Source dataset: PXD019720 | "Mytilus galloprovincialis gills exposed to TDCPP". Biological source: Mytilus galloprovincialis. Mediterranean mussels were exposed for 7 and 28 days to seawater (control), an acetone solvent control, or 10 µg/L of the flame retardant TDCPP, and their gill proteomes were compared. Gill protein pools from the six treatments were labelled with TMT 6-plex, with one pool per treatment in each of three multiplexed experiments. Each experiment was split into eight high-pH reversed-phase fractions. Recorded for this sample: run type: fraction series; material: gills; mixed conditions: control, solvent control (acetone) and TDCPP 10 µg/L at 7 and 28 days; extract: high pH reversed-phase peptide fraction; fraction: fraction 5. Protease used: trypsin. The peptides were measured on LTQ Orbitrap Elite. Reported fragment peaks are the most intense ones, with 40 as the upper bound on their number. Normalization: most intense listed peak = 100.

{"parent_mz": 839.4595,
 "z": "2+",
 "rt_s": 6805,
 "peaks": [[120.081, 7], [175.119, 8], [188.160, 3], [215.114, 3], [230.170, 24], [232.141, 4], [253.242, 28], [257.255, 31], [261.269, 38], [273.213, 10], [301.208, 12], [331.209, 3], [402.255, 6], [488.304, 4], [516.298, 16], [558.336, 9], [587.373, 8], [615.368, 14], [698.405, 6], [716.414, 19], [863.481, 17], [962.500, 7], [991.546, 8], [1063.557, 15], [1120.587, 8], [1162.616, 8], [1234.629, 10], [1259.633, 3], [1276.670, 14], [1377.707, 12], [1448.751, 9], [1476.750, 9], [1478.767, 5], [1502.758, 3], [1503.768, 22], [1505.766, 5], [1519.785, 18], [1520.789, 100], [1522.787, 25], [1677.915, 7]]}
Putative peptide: [TMT6plex]-ATNVTFQENLVGR
Certainty: very high
Modifications: a TMT 6/10/11-plex tag on the N-terminus; Theoretical neutral mass: 1676.9049 Da; Backbone bonds with an ion: 12 of 12; Protein match: 3'-phosphoadenosine 5'-phosphosulfate synthase (MGAL_10B045883, A0A8B6E9E5); Protein positions: 14-26; Species: Mytilus galloprovincialis; Neutral mass: 1676.904 Da
Peaks accounted for: 230.170 intact tag, 716.414 b5, 863.481 b6, 516.298 b3, 1063.557 y9, 615.368 b4, 1276.670 y11, 301.208 b1, 1377.707 y12, 1234.629 b9, 273.213 a1, 558.336 y5, 1120.587 b8, 1162.616 y10, 587.373 a4, 175.119 y1, 991.546 b7, 1677.915 precursor, 120.081 Imm-F, 962.500 y8, 698.405 b5-H2O, 402.255 b2, 488.304 a3, 232.141 y2, 215.114 y2-NH3, 331.209 y3, 1259.633 y11-NH3